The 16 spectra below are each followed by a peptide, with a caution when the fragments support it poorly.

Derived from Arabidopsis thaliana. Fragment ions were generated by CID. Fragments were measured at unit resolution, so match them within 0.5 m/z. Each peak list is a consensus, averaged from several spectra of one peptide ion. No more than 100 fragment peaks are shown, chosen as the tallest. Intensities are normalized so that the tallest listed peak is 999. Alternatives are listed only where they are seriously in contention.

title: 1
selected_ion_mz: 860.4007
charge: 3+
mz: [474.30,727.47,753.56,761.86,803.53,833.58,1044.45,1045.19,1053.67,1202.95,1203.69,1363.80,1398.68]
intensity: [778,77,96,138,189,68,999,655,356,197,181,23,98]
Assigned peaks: 1044.45 -> b17-H2O 2+, 474.30 -> y4, 1053.67 -> b17 2+, 1202.95 -> b20 2+, 761.86 -> b12-H2O 2+, 727.47 -> b11 2+
Rank 1: [iTRAQ8plex]-LQGAC[Carbamidomethyl]TSC[Carbamidomethyl]PSSSTTMTMGIER
Reliability: 60%
Could also be: none in contention

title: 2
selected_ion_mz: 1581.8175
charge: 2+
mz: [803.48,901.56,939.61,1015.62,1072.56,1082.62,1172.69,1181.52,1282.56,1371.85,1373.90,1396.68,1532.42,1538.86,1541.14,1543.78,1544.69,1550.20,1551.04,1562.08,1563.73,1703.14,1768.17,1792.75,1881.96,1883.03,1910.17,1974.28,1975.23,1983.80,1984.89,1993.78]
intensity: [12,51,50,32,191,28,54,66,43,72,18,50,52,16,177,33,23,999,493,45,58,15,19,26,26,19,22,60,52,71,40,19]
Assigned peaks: 1072.56 -> y7, 1371.85 -> y10, 1181.52 -> b8, 901.56 -> y5, 1396.68 -> b10, 1282.56 -> b9, 1543.78 -> b11, 1015.62 -> y6, 1082.62 -> b7, 1544.69 -> b11 isotope
Rank 1: [iTRAQ8plex]-DLFEEGSVTNM[Oxidation]FTSIVGNVFGFK[iTRAQ8plex]
Reliability: 90%
Could also be: none in contention
Theoretical neutral mass: 3161.6205 Da

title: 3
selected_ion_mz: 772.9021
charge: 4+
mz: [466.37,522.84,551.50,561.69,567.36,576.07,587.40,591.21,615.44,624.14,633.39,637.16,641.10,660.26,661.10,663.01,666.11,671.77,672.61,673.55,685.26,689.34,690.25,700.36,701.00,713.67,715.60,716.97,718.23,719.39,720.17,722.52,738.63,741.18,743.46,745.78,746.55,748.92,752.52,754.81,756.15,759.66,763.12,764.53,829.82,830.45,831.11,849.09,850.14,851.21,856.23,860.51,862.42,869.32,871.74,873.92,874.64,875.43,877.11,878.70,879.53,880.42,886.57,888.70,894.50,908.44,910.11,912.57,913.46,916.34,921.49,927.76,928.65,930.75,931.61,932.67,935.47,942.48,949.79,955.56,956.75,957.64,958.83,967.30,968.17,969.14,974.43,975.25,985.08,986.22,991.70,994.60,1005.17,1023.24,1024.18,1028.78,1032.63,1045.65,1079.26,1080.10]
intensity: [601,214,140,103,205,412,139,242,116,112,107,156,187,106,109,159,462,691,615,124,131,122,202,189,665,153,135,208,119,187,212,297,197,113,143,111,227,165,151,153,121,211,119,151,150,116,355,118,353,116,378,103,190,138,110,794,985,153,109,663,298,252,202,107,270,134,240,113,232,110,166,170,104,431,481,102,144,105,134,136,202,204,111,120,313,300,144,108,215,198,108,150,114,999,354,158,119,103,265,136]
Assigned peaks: 1023.24 -> y18 2+, 873.92 -> y15 2+, 931.61 -> b6, 666.11 -> y11 2+, 930.75 -> y16 2+, 722.52 -> y12 2+, 746.55 -> b4, 994.60 -> y17 2+, 830.45 -> y14 2+, 633.39 -> b3, 860.51 -> b5, 932.67 -> b6 isotope
Rank 1: [iTRAQ8plex]-WAAINAIGQLSTDLGPDLQNQHHER
Reliability: 99%
Could also be: none in contention
Theoretical neutral mass: 3087.5793 Da

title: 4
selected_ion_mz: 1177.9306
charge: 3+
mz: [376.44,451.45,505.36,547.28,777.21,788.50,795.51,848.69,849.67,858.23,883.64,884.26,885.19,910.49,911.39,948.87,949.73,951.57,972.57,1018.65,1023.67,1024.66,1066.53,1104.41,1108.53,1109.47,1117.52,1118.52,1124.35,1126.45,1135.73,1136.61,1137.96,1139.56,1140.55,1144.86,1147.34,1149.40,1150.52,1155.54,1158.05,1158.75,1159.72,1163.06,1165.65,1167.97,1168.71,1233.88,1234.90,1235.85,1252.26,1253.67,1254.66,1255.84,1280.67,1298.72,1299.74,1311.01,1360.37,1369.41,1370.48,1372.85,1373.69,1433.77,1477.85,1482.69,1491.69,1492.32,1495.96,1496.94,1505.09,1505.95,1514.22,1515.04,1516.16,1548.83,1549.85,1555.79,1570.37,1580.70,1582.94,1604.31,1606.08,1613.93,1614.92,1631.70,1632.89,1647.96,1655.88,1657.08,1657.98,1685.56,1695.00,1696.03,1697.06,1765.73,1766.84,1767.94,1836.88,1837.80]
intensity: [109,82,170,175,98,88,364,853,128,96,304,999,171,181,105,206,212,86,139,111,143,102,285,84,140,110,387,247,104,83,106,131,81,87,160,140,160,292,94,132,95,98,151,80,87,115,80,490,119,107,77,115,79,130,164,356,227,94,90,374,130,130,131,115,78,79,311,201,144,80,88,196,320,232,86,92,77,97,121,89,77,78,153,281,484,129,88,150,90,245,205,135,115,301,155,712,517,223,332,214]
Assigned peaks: 884.26 -> y13 2+, 848.69 -> y12 2+, 1765.73 -> b14, 1233.88 -> y20 2+, 1117.52 -> y18 2+, 1369.41 -> b23 2+, 795.51 -> y4, 1298.72 -> b9, 1836.88 -> b15, 1514.22 -> y25 2+, 883.64 -> b14 2+, 1696.03 -> y12, 1066.53 -> b7, 1299.74 -> b9 isotope, 1837.80 -> b15 isotope, 910.49 -> y5, 505.36 -> b2, 1280.67 -> b9-H2O, 1697.06 -> y12 isotope, 1023.67 -> y6, 1136.61 -> y7, 1372.85 -> y9 or y22 2+, 1433.77 -> b24 2+, 1018.65 -> y16 2+, 376.44 -> b1, 911.39 -> y5 isotope, 1024.66 -> y6 isotope, 1360.37 -> b23-H2O 2+, 788.50 -> b5, 951.57 -> b6, 451.45 -> y1
Rank 1: [iTRAQ8plex]-AEPSVYDTMPTGPDAPPEHVILDENTK[iTRAQ8plex]
Reliability: 99%
Could also be: none in contention
Theoretical neutral mass: 3530.7700 Da

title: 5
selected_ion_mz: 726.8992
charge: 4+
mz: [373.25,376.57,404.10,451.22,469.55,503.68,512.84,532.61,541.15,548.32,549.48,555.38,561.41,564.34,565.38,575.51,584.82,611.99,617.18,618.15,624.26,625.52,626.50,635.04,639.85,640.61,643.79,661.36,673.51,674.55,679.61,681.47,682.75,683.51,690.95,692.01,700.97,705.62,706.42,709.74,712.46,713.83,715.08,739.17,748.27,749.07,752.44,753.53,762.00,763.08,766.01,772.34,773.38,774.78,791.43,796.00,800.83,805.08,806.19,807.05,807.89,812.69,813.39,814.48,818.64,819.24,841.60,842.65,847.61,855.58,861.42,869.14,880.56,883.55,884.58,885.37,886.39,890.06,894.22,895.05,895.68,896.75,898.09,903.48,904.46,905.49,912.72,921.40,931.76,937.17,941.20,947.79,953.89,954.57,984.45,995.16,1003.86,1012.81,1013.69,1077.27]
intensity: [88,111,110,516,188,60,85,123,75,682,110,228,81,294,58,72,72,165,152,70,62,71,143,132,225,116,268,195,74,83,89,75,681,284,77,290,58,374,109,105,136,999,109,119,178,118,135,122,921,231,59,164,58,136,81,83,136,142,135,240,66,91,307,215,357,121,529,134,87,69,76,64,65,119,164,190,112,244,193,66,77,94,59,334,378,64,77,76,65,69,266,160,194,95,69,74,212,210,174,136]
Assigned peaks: 762.00 -> y10 2+, 682.75 -> b12-H2O 2+, 451.22 -> y1, 705.62 -> y9 2+, 818.64 -> y11 2+, 903.48 -> y5-H2O or y13-H2O 2+, 564.34 -> y2, 692.01 -> b12 2+, 941.20 -> y14 2+, 748.27 -> b13 2+, 1077.27 -> y17 2+, 752.44 -> b5, 912.72 -> y13 2+, 921.40 -> y5, 681.47 -> b4, 984.45 -> y15 2+, 880.56 -> b6, 869.14 -> y12 2+, 624.26 -> b3, 565.38 -> y2 isotope
Rank 1: [iTRAQ8plex]-VGYGAQGSGSTLIMPFLDNQLK[iTRAQ8plex]
Reliability: 99%
Could also be: none in contention
Theoretical neutral mass: 2903.5676 Da

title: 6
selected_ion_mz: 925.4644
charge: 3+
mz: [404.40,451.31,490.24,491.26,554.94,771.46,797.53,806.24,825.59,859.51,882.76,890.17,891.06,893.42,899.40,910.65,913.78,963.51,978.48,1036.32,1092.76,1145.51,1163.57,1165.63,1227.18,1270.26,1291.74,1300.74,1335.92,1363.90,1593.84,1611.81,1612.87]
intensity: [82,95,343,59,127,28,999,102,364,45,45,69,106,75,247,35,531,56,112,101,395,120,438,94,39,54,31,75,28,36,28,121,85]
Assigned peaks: 797.53 -> b13-H2O 2+, 1163.57 -> y10, 1092.76 -> b18 2+, 490.24 -> y4, 899.40 -> b14 2+, 554.94 -> b9 2+, 1611.81 -> b13, 1145.51 -> y10-H2O, 806.24 -> b13 2+, 1036.32 -> b17 2+, 1612.87 -> b13 isotope, 404.40 -> b1, 1300.74 -> b22 2+, 491.26 -> y4 isotope, 963.51 -> y17 2+, 859.51 -> y8-NH3, 1363.90 -> y12, 1291.74 -> b22-H2O 2+, 1593.84 -> b13-H2O
Rank 1: [iTRAQ8plex]-VAAESSTGTW[Oxidation]TTVWTDGLTSLDR
Reliability: 60%
Could also be: none in contention

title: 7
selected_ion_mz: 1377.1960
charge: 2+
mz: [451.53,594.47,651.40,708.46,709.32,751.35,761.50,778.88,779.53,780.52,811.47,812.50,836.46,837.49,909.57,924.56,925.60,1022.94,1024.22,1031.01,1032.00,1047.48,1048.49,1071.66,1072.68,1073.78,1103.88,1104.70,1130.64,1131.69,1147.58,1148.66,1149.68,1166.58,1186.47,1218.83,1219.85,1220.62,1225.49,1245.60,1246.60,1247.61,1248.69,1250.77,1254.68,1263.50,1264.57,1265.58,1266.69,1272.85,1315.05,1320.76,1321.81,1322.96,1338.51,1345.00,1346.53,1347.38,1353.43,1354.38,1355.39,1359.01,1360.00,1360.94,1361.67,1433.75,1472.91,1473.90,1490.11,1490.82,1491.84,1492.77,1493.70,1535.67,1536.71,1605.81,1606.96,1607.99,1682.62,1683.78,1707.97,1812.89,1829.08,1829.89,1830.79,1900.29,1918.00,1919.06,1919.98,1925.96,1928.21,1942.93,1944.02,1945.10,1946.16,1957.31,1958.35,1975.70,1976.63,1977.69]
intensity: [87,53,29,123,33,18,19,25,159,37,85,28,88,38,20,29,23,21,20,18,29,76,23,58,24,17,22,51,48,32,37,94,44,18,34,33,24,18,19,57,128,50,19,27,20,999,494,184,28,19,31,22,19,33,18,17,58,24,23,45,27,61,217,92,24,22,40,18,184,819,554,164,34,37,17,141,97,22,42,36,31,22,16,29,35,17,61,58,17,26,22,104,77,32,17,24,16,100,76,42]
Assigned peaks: 1263.50 -> b10, 1490.82 -> y10, 1491.84 -> y10 isotope, 1264.57 -> b10 isotope, 779.53 -> b5, 1605.81 -> y11, 1246.60 -> b10-NH3, 708.46 -> b4, 1942.93 -> b16, 1606.96 -> y11 isotope, 1148.66 -> b9, 836.46 -> b6, 451.53 -> y1, 811.47 -> y4, 1944.02 -> b16 isotope, 1047.48 -> b8, 1918.00 -> y14, 1919.06 -> y14 isotope, 1071.66 -> y6, 1245.60 -> b10-H2O, 594.47 -> b3, 1247.61 -> b10-NH3 isotope, 1130.64 -> b9-H2O, 1149.68 -> b9 isotope, 1682.62 -> b14, 1472.91 -> y10-H2O, 837.49 -> b6 isotope, 1535.67 -> b13, 780.52 -> b5 isotope, 1683.78 -> b14 isotope, 1830.79 -> b15 isotope, 709.32 -> b4 isotope, 1218.83 -> y7, 924.56 -> y5, 1829.89 -> b15, 651.40 -> y3, 812.50 -> y4 isotope, 1925.96 -> b16-NH3, 1072.68 -> y6 isotope, 1219.85 -> y7 isotope, 1048.49 -> b8 isotope, 1320.76 -> b11, 1433.75 -> y9, 1812.89 -> b15-NH3, 1321.81 -> b11 isotope, 1536.71 -> b13 isotope
Rank 1: [iTRAQ8plex]-SMANAGPNTN[Deamidated]GSQFFIC[Carbamidomethyl]TVK[iTRAQ8plex]
Reliability: 99%
Could also be: none in contention
Theoretical neutral mass: 2752.3774 Da

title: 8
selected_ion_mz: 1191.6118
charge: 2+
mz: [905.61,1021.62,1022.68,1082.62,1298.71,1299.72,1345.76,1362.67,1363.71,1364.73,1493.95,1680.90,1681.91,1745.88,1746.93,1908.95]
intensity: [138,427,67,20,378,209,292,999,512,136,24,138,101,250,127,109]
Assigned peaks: 1362.67 -> y12, 1363.71 -> y12 isotope, 1345.76 -> b10, 905.61 -> b6
Rank 1: [iTRAQ8plex]-GIYPAVDPLDSTSTM[Oxidation]LQ[Deamidated]PR
Reliability: 60%
Could also be: none in contention

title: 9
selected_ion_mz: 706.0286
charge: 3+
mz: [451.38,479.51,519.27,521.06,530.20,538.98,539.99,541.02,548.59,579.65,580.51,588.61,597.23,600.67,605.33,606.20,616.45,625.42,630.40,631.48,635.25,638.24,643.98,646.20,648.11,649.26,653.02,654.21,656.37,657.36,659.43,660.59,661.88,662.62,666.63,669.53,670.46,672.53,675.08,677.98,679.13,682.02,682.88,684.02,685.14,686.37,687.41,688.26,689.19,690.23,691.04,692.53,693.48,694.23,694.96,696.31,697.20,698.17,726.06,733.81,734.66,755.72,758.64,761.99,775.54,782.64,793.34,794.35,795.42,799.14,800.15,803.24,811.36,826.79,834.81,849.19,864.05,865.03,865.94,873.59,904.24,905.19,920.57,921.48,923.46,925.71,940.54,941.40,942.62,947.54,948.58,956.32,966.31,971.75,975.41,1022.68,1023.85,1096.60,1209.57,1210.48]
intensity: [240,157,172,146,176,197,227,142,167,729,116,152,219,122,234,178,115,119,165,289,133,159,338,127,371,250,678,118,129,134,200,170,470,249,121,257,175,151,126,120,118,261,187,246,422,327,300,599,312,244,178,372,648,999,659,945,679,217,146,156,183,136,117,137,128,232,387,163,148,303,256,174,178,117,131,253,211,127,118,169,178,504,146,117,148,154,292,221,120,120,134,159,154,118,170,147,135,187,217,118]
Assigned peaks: 579.65 -> b9-H2O 2+, 653.02 -> b10 2+, 905.19 -> b6 or b14-H2O 2+, 648.11 -> y5, 799.14 -> b12 2+, 811.36 -> y6
Rank 1: [iTRAQ8plex]-GITIN[Deamidated]TATVEYETENR
Reliability: 70%
Could also be: [iTRAQ8plex]-GITINTATVEYETEN[Deamidated]R, 20%

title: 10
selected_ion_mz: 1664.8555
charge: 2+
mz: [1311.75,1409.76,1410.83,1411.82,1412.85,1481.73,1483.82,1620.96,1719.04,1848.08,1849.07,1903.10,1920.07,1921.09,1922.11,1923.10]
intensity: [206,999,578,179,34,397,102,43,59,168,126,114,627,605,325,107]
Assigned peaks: 1409.76 -> b11, 1920.07 -> y17, 1921.09 -> y17 isotope, 1410.83 -> b11 isotope, 1481.73 -> y13, 1848.08 -> b15, 1849.07 -> b15 isotope, 1719.04 -> b14
Rank 1: [iTRAQ8plex]-YAAISQDSGLVPIVEPEIMLDGEHGIDR
Reliability: 60%
Could also be: none in contention

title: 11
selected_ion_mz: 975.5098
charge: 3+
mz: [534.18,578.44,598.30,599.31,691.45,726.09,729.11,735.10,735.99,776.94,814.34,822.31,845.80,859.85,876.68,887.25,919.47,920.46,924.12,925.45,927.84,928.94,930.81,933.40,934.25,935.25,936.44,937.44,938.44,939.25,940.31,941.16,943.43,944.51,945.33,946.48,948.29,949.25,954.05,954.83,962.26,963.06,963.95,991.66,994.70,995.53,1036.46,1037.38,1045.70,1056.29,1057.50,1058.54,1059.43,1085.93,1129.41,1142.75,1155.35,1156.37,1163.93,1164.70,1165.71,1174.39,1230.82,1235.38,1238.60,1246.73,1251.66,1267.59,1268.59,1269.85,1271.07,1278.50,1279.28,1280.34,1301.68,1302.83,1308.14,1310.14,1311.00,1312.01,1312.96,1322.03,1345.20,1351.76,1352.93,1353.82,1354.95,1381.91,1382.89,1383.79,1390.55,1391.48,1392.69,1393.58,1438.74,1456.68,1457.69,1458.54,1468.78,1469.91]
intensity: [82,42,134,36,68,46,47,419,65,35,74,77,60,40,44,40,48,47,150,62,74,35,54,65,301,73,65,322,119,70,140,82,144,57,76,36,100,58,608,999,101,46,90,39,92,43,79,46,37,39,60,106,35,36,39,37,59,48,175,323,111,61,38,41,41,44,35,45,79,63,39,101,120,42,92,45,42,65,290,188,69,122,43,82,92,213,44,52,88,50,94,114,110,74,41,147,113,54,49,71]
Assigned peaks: 735.10 -> b8 2+, 937.44 -> b6, 934.25 -> b11 2+, 1163.93 -> b15 2+, 1456.68 -> y9, 943.43 -> y5, 598.30 -> y2, 938.44 -> b6 isotope, 1457.69 -> y9 isotope, 1058.54 -> y6, 994.70 -> y11 2+, 1036.46 -> b7, 814.34 -> y4, 691.45 -> b4, 944.51 -> y5 isotope, 1468.78 -> b8, 919.47 -> b6-H2O, 1037.38 -> b7 isotope, 599.31 -> y2 isotope, 1059.43 -> y6 isotope
Rank 1: [iTRAQ8plex]-SSVLMDVK[iTRAQ8plex]PWDDETDM[Oxidation]K[iTRAQ8plex]
Reliability: 99%
Could also be: none in contention
Theoretical neutral mass: 2923.5075 Da

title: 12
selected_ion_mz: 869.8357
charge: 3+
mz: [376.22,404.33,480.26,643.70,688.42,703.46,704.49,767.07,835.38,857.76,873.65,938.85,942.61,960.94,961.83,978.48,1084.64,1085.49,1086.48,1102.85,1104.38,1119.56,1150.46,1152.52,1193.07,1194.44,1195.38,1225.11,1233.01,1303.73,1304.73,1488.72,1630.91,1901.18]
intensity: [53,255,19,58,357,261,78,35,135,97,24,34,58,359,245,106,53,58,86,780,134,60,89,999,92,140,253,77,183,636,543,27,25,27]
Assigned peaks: 1102.85 -> y19 2+, 1303.73 -> b10, 960.94 -> b13 2+, 703.46 -> b4, 404.33 -> b1, 978.48 -> b7, 704.49 -> b4 isotope, 1119.56 -> y8, 376.22 -> a1, 767.07 -> y12 2+, 1488.72 -> b12, 873.65 -> b6-H2O
Rank 1: [iTRAQ8plex]-VSLVSTSPIDGQK[iTRAQ8plex]PGTSGLR
Reliability: 90%
Could also be: none in contention
Theoretical neutral mass: 2606.4853 Da

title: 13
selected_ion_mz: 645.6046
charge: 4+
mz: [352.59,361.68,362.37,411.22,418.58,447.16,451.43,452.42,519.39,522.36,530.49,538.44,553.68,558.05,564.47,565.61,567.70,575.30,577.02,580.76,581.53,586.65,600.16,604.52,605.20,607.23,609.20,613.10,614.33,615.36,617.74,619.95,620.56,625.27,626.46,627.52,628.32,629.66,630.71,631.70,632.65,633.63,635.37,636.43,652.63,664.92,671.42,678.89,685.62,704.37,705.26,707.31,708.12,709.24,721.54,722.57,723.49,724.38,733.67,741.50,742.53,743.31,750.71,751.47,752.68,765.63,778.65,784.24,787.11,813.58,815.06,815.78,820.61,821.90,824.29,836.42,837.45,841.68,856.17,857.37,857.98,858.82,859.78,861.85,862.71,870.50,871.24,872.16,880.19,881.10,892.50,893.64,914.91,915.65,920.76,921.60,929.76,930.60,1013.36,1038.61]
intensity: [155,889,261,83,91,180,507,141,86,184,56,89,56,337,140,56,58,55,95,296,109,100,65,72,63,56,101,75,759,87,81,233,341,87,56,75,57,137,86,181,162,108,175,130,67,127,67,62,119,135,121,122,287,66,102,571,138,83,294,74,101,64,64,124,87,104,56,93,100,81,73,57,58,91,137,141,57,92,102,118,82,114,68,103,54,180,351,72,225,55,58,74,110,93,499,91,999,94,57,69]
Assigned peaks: 929.76 -> b14 2+, 361.68 -> y4 2+, 722.57 -> y4, 451.43 -> y1, 920.76 -> b14-H2O 2+, 871.24 -> b13-H2O 2+, 558.05 -> b7 2+, 880.19 -> b13 2+, 723.49 -> y4 isotope, 751.47 -> b4, 787.11 -> b12 2+, 784.24 -> y12 2+, 841.68 -> y13 2+, 538.44 -> y2
Rank 1: [iTRAQ8plex]-FTVVFDTGSSNLWVPSSK[iTRAQ8plex]
Reliability: 99%
Could also be: none in contention
Theoretical neutral mass: 2578.3893 Da

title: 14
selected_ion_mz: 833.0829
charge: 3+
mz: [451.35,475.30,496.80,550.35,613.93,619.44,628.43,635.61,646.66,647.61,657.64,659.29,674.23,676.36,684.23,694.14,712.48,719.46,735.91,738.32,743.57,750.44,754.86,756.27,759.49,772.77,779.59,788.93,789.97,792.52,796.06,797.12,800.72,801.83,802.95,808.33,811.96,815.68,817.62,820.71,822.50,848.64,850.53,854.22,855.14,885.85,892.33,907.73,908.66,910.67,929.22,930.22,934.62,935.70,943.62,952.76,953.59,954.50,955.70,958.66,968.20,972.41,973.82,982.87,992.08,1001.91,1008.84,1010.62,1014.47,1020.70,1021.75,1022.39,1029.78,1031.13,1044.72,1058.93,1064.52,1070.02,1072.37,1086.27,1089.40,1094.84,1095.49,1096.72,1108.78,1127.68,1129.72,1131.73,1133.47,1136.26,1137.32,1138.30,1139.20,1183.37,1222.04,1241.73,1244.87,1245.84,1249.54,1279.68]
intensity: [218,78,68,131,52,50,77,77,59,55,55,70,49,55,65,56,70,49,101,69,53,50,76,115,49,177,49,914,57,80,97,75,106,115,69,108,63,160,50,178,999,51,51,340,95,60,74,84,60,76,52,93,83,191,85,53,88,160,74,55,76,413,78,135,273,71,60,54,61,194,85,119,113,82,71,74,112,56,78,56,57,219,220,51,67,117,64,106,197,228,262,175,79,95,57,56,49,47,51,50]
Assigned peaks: 822.50 -> y14 2+ or b10 2+, 854.22 -> y8 or b4, 992.08 -> b13 2+, 1133.47 -> b16 2+, 1020.70 -> b14 2+, 935.70 -> b12 2+, 772.77 -> b9 2+, 1131.73 -> b6, 1183.37 -> b17 2+, 953.59 -> y9, 628.43 -> y6
Rank 1: [iTRAQ8plex]-WFDTNYHYIVPELGPEVN
Reliability: 98%
Could also be: none in contention
Theoretical neutral mass: 2496.2268 Da

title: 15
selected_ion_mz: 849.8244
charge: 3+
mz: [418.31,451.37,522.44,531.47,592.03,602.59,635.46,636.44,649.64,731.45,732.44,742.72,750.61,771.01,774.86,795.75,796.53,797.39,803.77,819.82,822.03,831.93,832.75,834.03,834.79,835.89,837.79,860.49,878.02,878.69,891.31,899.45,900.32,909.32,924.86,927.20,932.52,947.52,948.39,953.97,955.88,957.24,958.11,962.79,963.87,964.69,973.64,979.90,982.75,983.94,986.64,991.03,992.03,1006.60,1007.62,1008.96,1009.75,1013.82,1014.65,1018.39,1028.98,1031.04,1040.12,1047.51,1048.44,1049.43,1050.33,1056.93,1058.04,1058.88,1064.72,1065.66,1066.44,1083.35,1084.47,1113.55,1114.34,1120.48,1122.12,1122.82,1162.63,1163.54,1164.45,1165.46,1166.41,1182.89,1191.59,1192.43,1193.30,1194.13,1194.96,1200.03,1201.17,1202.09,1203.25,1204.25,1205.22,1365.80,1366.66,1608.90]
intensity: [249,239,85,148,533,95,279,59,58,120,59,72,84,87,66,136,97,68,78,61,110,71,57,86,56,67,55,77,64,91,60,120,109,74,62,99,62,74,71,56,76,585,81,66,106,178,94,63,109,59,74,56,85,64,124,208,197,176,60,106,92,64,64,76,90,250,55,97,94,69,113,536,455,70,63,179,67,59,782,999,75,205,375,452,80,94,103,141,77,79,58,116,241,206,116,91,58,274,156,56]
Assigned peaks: 957.24 -> b11 2+, 1065.66 -> y13 2+, 592.03 -> y5 2+, 635.46 -> y3, 1365.80 -> b9, 1049.43 -> b13 2+, 418.31 -> b1, 451.37 -> y1, 1008.96 -> y12 2+, 964.69 -> y11-H2O 2+, 1013.82 -> b12 2+, 1366.66 -> b9 isotope, 531.47 -> b2, 1007.62 -> b6, 899.45 -> b10 2+, 731.45 -> b4, 1064.72 -> b7, 602.59 -> b3, 1182.89 -> y5, 973.64 -> y11 2+, 771.01 -> y8 2+, 522.44 -> y2, 750.61 -> y4, 860.49 -> b5, 742.72 -> y7 2+, 1040.12 -> b13-H2O 2+, 636.44 -> y3 isotope
Rank 1: [iTRAQ8plex]-ILAEEFGWDK[iTRAQ8plex]DLAK[iTRAQ8plex]
Reliability: 99%
Could also be: none in contention
Theoretical neutral mass: 2546.4513 Da

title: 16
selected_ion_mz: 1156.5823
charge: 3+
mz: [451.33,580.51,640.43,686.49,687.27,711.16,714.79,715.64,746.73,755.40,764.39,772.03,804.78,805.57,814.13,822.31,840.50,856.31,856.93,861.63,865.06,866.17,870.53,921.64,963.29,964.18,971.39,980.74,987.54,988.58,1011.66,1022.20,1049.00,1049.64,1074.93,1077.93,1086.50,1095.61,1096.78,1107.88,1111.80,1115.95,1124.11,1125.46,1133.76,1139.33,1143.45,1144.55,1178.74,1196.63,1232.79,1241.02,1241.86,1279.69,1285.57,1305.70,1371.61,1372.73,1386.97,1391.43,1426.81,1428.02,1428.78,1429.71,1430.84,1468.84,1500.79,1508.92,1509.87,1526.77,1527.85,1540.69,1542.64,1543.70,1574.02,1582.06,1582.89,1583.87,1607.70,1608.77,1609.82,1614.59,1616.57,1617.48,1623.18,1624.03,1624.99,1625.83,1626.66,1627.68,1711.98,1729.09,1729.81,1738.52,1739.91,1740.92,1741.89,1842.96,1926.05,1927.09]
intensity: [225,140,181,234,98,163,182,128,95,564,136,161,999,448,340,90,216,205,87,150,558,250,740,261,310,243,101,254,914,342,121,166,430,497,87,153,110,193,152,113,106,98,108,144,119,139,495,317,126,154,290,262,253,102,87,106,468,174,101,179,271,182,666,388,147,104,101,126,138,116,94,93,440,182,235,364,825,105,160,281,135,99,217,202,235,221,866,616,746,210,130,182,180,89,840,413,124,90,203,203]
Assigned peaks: 804.78 -> b12-H2O 2+, 987.54 -> y5, 1739.91 -> b13, 1626.66 -> b12, 870.53 -> b13 2+, 1428.78 -> y10, 865.06 -> y12 2+, 1143.45 -> y7, 1371.61 -> y9, 1542.64 -> y11, 1049.00 -> b16 2+, 1740.92 -> b13 isotope, 1429.71 -> y10 isotope, 988.58 -> y5 isotope, 814.13 -> b12 2+, 1144.55 -> y7 isotope, 963.29 -> b14 2+, 1608.77 -> b12-H2O, 1426.81 -> b10, 1241.02 -> b20 2+, 921.64 -> y13 2+, 686.49 -> y9 2+, 451.33 -> y1, 840.50 -> y4, 1627.68 -> b12 isotope, 1926.05 -> b14, 1927.09 -> b14 isotope, 1095.61 -> b7, 1543.70 -> y11 isotope, 714.79 -> y10 2+, 1372.73 -> y9 isotope, 711.16 -> y3, 772.03 -> y11 2+, 1196.63 -> b8, 1096.78 -> b7 isotope, 1125.46 -> y7-H2O, 1609.82 -> b12-H2O isotope, 1011.66 -> b15-H2O 2+, 1086.50 -> y6, 1305.70 -> b21-H2O 2+, 971.39 -> y14 2+, 822.31 -> y4-H2O
Rank 1: [iTRAQ8plex]-TFNEALDTTQ[Deamidated]TVIWNGPMGVFEMEK[iTRAQ8plex]
Reliability: 98%
Could also be: none in contention
Theoretical neutral mass: 3466.7250 Da